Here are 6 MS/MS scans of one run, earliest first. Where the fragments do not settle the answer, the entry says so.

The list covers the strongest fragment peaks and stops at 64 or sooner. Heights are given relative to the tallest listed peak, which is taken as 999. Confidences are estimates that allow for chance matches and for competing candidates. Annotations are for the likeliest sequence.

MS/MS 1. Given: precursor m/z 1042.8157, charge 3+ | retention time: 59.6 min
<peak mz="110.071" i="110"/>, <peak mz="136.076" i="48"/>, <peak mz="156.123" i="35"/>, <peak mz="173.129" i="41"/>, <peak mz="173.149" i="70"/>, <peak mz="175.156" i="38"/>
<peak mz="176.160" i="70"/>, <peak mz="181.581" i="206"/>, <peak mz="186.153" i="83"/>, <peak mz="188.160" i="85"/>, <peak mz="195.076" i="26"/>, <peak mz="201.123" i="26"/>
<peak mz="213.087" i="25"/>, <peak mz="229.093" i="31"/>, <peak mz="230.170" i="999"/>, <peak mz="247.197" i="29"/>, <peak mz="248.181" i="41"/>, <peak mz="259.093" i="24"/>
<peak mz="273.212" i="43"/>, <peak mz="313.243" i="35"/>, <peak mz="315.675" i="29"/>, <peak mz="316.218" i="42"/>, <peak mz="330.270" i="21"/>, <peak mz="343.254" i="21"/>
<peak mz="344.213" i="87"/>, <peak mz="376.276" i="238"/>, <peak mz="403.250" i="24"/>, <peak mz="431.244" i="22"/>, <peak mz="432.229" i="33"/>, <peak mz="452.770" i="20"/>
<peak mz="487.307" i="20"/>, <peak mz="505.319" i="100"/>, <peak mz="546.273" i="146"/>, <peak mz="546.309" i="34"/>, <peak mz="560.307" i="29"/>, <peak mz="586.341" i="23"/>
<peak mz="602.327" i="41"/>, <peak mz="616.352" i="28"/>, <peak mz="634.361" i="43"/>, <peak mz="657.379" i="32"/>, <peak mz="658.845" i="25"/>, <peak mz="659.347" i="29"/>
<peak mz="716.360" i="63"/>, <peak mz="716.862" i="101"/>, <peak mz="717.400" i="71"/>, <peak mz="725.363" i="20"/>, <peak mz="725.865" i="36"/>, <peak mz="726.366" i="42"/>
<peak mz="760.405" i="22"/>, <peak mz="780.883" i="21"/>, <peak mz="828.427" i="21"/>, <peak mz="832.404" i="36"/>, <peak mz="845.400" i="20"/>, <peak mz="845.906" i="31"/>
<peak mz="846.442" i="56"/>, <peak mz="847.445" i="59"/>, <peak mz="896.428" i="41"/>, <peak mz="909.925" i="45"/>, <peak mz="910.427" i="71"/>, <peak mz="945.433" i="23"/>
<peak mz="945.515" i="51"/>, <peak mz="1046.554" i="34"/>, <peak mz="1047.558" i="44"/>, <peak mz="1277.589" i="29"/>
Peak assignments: 376.276 y1 +K[TMT6plex] | 505.319 y2 +E | 634.361 y3 +E | 344.213 b1 +[TMT6plex]-N | 431.244 b2 +S | 546.273 b3 +D | 560.307 b6²⁺ +K[TMT6plex]SE | 487.307 y2-H2O | 616.352 y3-H2O | 717.400 y4-CH4SO | 846.442 y5-CH4SO | 945.515 y6-CH4SO | 1046.554 y7-CH4SO | 658.845 b8-H3PO4²⁺ | 716.360 b9-H3PO4²⁺ | 780.883 b10-H3PO4²⁺ | 845.400 b11-H3PO4²⁺ | 909.925 b12-H3PO4²⁺ | 316.218 a1 | 403.250 a2 | 230.170 whole tag | 659.347 b8-H3PO4²⁺ isotope | 716.862 b9-H3PO4²⁺ isotope | 845.906 b11-H3PO4²⁺ isotope | 847.445 y5-CH4SO isotope | 910.427 b12-H3PO4²⁺ isotope | 1047.558 y7-CH4SO isotope
Assignment: [TMT6plex]-NSDK[TMT6plex]SET[Phospho]NDEEEVTVEM[Oxidation]EEK[TMT6plex] as its M+1 isotope (fairly high) or [TMT6plex]-NSDK[TMT6plex]S[Phospho]ETNDEEEVTVEM[Oxidation]EEK[TMT6plex] as its M+1 isotope (very low)
Localization is not certain.

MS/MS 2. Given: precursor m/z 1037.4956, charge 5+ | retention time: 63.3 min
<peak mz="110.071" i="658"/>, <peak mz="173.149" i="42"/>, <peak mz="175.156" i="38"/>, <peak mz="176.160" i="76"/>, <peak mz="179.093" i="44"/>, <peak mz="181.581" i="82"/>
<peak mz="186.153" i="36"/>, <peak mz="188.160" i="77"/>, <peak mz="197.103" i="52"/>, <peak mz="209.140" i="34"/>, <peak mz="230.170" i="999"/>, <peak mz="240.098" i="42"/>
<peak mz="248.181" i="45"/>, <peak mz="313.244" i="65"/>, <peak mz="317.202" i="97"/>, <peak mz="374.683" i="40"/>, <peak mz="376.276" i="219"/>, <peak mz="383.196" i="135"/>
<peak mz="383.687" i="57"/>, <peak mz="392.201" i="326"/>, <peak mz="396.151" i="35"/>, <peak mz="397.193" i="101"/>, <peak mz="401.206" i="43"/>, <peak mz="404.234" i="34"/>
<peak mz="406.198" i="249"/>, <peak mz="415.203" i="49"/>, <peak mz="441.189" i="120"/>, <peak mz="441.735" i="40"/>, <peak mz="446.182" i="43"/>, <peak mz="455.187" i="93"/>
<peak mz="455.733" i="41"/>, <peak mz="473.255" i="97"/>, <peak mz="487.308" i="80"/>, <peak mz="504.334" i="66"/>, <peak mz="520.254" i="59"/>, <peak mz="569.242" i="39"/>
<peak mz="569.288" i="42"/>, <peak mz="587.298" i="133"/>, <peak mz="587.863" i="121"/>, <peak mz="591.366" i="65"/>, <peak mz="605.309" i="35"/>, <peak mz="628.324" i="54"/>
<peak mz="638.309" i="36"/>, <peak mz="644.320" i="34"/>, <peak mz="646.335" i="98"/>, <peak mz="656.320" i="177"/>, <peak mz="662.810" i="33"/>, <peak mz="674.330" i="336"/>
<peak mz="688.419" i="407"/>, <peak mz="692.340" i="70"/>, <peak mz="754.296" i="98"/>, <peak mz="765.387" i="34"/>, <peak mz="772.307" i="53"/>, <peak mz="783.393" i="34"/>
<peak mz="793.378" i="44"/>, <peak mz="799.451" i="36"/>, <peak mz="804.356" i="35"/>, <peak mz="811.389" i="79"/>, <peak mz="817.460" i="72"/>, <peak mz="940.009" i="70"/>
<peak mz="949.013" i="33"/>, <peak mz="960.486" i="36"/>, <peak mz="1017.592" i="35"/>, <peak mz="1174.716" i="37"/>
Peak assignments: 376.276 y1 +K[TMT6plex] | 504.334 y2 +Q | 591.366 y3 +S | 688.419 y4 +P | 817.460 y5 +E | 1174.716 y6 +K[TMT6plex] | 587.863 y6²⁺ | 317.202 b1 +[TMT6plex]-S | 404.234 b2 +S | 772.307 b5 +S[Phospho]NS | 455.187 b6²⁺ +H | 569.242 b8²⁺ +VE | 487.308 y2-NH3 | 799.451 y5-H2O | 473.255 b3-H3PO4 | 587.298 b4-H3PO4 | 674.330 b5-H3PO4 | 754.296 b5-H2O | 811.389 b6-H3PO4 | 406.198 b6-H3PO4²⁺ | 446.182 b6-H2O²⁺ | 455.733 b7-H3PO4²⁺ | 520.254 b8-H3PO4²⁺ | 110.071 Imm-H | 230.170 whole tag
Assignment: [TMT6plex]-SSS[Phospho]NSHVESNTFQNK[TMT6plex]EETEVNADSAEQQNYDK[TMT6plex]EPSQK[TMT6plex] as its M+1 isotope (medium) or [TMT6plex]-SSSNS[Phospho]HVESNTFQNK[TMT6plex]EETEVNADSAEQQNYDK[TMT6plex]EPSQK[TMT6plex] as its M+1 isotope (very low)
Localization is not certain.

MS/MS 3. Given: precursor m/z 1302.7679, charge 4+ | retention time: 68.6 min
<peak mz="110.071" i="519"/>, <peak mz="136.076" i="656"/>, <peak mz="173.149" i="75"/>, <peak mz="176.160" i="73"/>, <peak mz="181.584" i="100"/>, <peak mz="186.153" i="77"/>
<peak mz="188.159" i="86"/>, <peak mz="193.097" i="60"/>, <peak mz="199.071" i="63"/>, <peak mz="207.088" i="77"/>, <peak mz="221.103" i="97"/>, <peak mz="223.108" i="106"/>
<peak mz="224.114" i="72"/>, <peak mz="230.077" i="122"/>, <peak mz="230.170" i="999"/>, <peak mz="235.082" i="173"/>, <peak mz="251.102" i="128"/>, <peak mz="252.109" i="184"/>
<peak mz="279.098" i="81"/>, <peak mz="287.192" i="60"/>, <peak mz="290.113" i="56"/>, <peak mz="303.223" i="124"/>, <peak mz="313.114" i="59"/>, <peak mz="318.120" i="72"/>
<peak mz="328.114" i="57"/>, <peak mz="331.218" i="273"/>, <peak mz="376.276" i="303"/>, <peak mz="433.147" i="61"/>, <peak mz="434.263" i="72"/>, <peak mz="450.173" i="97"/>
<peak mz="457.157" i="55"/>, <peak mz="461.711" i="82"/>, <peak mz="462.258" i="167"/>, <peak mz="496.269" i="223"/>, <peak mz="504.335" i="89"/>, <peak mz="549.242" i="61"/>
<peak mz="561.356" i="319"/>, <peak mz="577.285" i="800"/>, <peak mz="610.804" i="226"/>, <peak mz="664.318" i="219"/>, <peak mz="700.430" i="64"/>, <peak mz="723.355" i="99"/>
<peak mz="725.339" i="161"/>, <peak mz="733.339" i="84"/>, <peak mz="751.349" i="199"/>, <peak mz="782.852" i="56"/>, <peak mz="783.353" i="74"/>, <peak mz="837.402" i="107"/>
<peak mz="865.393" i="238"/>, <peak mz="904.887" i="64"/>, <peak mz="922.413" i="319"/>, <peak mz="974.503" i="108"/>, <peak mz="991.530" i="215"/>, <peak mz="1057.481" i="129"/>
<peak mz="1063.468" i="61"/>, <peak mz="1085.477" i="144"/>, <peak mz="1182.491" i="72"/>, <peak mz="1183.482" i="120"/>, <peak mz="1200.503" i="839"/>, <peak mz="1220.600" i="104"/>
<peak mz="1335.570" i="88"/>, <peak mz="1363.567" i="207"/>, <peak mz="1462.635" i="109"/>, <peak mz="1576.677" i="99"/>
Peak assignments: 376.276 y1 +K[TMT6plex] | 504.335 y2 +Q | 561.356 y3 +G | 991.530 y6 +NC[Carbamidomethyl]R | 496.269 y6²⁺ | 1220.600 y8 +ND | 610.804 y8²⁺ | 725.339 y10²⁺ +ND | 782.852 y11²⁺ +D | 904.887 y13²⁺ +ED | 331.218 b1 +[TMT6plex]-T | 462.258 b2 +M | 577.285 b3 +D | 664.318 b4 +S | 751.349 b5 +S | 865.393 b6 +N | 922.413 b7 +G | 1085.477 b8 +Y | 1200.503 b9 +D | 1363.567 b10 +Y | 1462.635 b11 +V | 1576.677 b12 +N | 700.430 y4-NH3 | 974.503 y6-NH3 | 733.339 b5-H2O | 1182.491 b9-H2O | 1183.482 b9-NH3 | 303.223 a1 | 434.263 a2 | 723.355 a5 | 837.402 a6 | 1057.481 a8 | 1335.570 a10 | 224.114 int(NH-CO) | 230.077 int(DN) | 251.102 int(YD-CO) | 252.109 int(NH) | 279.098 int(YD) | 110.071 Imm-H | 136.076 Imm-Y | 230.170 whole tag | 783.353 y11²⁺ isotope
Assignment: [TMT6plex]-TMDSSNGYDYVNHM[Oxidation]DNVQYS[Phospho]YDTEEDEDDNDNDNC[Carbamidomethyl]RGQK[TMT6plex] as its M+1 isotope (low) or [TMT6plex]-TMDSSNGYDYVNHM[Oxidation]DNVQYSYDT[Phospho]EEDEDDNDNDNC[Carbamidomethyl]RGQK[TMT6plex] as its M+1 isotope (very low) or [TMT6plex]-TMDSSNGYDYVNHM[Oxidation]DNVQYSY[Phospho]DTEEDEDDNDNDNC[Carbamidomethyl]RGQK[TMT6plex] as its M+1 isotope (very low) or [TMT6plex]-TMDSSNGYDYVNHM[Oxidation]DNVQY[Phospho]SYDTEEDEDDNDNDNC[Carbamidomethyl]RGQK[TMT6plex] as its M+1 isotope (very low)
Localization is not certain.

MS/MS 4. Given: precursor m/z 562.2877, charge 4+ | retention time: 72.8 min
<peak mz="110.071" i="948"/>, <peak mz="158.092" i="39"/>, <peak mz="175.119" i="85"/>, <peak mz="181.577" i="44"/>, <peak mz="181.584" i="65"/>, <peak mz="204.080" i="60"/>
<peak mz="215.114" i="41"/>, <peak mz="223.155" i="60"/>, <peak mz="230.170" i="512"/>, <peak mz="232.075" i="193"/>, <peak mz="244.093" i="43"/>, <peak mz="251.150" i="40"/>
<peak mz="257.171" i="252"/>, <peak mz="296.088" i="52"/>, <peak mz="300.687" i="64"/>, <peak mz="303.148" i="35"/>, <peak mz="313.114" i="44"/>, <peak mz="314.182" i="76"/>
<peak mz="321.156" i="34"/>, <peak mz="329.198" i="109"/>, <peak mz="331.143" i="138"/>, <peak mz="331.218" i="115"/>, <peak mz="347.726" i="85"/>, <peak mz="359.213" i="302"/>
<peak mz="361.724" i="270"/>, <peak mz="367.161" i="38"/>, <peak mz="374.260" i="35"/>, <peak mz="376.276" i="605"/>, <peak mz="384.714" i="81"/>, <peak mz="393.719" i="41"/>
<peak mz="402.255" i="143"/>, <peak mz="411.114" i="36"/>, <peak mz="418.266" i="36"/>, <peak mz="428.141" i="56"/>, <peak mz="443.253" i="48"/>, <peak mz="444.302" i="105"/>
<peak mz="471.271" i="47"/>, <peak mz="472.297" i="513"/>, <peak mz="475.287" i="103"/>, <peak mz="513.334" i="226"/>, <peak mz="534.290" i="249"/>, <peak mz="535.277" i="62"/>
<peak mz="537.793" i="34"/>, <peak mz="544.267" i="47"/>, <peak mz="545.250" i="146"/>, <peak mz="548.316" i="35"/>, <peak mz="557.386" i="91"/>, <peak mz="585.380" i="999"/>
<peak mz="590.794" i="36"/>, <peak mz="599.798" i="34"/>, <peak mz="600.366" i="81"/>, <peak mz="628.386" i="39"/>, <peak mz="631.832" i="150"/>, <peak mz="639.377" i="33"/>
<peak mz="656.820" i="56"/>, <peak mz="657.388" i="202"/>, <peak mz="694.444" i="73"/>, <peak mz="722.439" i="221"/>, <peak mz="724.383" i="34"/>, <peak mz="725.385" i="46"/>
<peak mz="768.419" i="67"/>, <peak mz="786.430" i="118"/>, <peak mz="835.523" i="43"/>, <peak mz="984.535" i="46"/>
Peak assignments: 376.276 y1 +K[TMT6plex] | 513.334 y2 +H | 257.171 y2²⁺ | 600.366 y3 +S | 300.687 y3²⁺ | 657.388 y4 +G | 329.198 y4²⁺ | 786.430 y5 +E | 393.719 y5²⁺ | 443.253 y6²⁺ +V | 359.213 b1 +[TMT6plex]-E | 472.297 b2 +I | 585.380 b3 +L | 722.439 b4 +H | 361.724 b4²⁺ | 835.523 b5 +I | 418.266 b5²⁺ | 475.287 b6²⁺ +N | 639.377 y4-H2O | 768.419 y5-H2O | 384.714 y5-H2O²⁺ | 535.277 y8-H3PO4²⁺ | 599.798 y9-H3PO4²⁺ | 656.820 y10-H3PO4²⁺ | 631.832 b9-H3PO4²⁺ | 331.218 a1 | 444.302 a2 | 557.386 a3 | 694.444 a4 | 223.155 int(LH-CO) | 244.093 int(NE) | 251.150 int(LH) | 110.071 Imm-H | 230.170 whole tag
Assignment: [TMT6plex]-EILHINES[Phospho]DVEGSHK[TMT6plex] as its M+1 isotope (high)

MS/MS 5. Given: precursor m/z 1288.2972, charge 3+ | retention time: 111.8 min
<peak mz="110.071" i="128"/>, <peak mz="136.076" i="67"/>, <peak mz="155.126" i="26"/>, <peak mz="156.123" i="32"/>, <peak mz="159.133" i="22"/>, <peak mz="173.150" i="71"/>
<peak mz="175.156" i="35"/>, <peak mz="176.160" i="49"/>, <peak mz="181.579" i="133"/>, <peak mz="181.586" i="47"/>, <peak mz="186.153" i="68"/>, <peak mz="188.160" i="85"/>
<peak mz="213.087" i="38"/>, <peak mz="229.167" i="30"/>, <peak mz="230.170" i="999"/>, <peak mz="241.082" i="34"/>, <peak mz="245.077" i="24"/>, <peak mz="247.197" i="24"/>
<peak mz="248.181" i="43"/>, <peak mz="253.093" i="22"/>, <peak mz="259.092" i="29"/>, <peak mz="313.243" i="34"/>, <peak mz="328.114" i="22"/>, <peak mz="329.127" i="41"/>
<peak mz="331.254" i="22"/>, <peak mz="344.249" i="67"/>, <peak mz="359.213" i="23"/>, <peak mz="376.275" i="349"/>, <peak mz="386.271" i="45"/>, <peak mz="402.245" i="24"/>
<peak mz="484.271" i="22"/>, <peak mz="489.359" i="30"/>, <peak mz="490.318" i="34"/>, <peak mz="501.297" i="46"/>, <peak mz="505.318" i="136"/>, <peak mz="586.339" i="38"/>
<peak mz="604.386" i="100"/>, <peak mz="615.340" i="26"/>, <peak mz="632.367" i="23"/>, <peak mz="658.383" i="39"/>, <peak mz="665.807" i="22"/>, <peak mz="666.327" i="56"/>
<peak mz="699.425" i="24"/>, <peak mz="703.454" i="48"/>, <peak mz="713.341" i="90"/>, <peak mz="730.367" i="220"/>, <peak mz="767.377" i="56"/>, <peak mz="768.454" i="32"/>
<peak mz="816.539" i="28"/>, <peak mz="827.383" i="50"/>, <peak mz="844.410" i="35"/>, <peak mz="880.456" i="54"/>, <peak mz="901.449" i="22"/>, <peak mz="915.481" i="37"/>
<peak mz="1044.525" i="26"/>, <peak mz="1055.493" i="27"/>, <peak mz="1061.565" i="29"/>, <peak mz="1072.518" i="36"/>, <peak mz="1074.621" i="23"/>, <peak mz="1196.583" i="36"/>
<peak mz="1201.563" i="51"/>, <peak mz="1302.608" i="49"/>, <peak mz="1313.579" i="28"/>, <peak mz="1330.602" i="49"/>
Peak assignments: 376.275 y1 +K[TMT6plex] | 505.318 y2 +E | 604.386 y3 +V | 703.454 y4 +V | 816.539 y5 +L | 1074.621 y7 +EE | 386.271 b1 +[TMT6plex]-R | 501.297 b2 +D | 615.340 b3 +N | 730.367 b4 +D | 844.410 b5 +N | 1072.518 b7 +VE | 1201.563 b8 +E | 1330.602 b9 +E | 665.807 b9²⁺ | 484.271 b2-NH3 | 713.341 b4-NH3 | 827.383 b5-NH3 | 1055.493 b7-NH3 | 1313.579 b9-NH3 | 1044.525 a7 | 1302.608 a9 | 329.127 int(PAC[Carbamidomethyl]) | 230.170 whole tag
Assignment: [TMT6plex]-RDNDNVEEEPAC[Carbamidomethyl]FLK[TMT6plex]DT[Phospho]TDEELVVEK[TMT6plex] as its M+1 isotope (low) or [TMT6plex]-RDNDNVEEEPAC[Carbamidomethyl]FLK[TMT6plex]DTT[Phospho]DEELVVEK[TMT6plex] as its M+1 isotope (low)
Localization is not certain.

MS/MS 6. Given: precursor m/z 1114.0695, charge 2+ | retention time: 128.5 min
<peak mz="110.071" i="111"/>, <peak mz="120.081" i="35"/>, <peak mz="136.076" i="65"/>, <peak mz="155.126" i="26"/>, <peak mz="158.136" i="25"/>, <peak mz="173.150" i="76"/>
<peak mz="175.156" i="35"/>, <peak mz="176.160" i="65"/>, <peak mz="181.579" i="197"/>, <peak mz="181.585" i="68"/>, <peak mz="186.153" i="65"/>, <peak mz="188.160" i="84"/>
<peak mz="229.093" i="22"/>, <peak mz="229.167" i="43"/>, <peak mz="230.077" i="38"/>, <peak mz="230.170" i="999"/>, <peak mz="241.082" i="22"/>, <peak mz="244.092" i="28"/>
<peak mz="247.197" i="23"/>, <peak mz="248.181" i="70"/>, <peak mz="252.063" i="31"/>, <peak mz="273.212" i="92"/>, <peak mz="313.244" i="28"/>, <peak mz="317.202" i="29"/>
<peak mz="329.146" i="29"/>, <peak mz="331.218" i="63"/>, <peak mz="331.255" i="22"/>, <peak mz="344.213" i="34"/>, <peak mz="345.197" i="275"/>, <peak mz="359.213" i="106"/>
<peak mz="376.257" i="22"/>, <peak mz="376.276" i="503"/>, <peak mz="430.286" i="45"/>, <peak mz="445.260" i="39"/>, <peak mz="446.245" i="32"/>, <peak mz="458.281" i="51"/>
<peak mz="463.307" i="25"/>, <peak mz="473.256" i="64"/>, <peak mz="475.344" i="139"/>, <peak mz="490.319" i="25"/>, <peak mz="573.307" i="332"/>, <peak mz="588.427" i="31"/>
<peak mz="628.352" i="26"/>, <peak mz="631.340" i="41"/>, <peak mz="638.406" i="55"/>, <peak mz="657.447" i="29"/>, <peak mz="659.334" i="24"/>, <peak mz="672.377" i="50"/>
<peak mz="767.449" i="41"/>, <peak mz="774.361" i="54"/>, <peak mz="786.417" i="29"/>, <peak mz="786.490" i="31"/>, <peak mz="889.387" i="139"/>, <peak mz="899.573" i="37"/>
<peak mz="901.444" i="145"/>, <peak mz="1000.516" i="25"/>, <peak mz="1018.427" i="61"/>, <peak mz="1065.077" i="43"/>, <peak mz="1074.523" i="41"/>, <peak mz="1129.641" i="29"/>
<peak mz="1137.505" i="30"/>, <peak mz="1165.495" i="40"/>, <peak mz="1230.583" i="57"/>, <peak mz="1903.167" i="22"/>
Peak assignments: 376.276 y1 +K[TMT6plex] | 475.344 y2 +V | 588.427 y3 +I | 345.197 b1 +[TMT6plex]-D | 458.281 b2 +I | 573.307 b3 +D | 672.377 b4 +V | 786.417 b5 +N | 901.444 b6 +D | 1000.516 b7 +V | 657.447 y4-H3PO4 | 786.490 y5-H3PO4 | 899.573 y6-H3PO4 | 317.202 a1 | 430.286 a2 | 329.146 int(DVN) | 230.170 whole tag
Assignment: [TMT6plex]-DIDVNDVNDLES[Phospho]IVK[TMT6plex] as its M+1 isotope (fairly high) or [TMT6plex]-DIDVNDVN[Deamidated]DLES[Phospho]IVK[TMT6plex] (very low)
A deamidated peptide is hard to tell from a heavier isotope of the unmodified one.

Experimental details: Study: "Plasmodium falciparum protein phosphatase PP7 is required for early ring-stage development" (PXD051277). The sample analysed here came from Plasmodium falciparum 3D7. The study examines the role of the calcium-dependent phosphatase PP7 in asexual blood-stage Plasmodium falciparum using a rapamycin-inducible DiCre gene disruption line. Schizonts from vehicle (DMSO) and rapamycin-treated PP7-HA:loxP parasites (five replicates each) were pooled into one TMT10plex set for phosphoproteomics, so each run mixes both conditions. Sample details: strain: 3D7 DiCre PP7-HA:loxP; material: schizonts (saponin-lysed parasite pellet); medium: RPMI 1640 with Albumax II in human erythrocytes; extract: SMOAC phosphopeptide enrichment, basic reversed-phase fractionation; tmt channels: vehicle (DMSO) vs rapamycin-induced PP7 disruption, 5 each; fraction: fraction 4. Proteolytic enzyme: trypsin. Instrument: Orbitrap Eclipse; fragmentation: HCD.